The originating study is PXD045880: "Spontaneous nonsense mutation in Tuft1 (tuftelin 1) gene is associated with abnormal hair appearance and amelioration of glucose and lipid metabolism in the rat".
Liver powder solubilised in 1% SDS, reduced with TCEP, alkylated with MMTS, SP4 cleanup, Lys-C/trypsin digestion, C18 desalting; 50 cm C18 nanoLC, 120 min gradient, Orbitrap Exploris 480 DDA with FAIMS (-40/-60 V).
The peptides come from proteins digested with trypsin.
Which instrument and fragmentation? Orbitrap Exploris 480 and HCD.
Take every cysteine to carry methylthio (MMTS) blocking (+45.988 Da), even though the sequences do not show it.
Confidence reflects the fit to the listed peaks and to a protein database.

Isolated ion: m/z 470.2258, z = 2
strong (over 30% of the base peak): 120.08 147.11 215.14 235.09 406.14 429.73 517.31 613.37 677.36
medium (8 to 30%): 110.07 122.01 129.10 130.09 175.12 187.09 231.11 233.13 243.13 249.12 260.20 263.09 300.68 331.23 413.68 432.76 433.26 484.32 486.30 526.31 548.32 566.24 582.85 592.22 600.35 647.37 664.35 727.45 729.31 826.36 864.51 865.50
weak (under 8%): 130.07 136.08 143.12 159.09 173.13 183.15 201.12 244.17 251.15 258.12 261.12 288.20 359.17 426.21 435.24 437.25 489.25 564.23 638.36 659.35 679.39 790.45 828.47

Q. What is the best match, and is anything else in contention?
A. CLELM(ox)LR
Assignment confidence: confident

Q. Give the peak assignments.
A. [(235.09, "a2"), (677.36, "y5"), (613.37, "y5-CH4SO"), (548.32, "y4"), (175.12, "y1"), (263.09, "b2"), (484.32, "y4-CH4SO"), (122.01, "a1"), (288.20, "y2"), (435.24, "y3"), (659.35, "y5-H2O"), (790.45, "y6")]

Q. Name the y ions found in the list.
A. y1, y2, y3, y4, y5 and y6.

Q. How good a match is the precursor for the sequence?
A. Against the calculated m/z of 470.2267, the error is -1.8 ppm.

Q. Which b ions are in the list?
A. b2.

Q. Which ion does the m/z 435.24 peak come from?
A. The ion y3 gives the peak at m/z 435.24; it corresponds to the last 3 residues (MLR), charge 1+.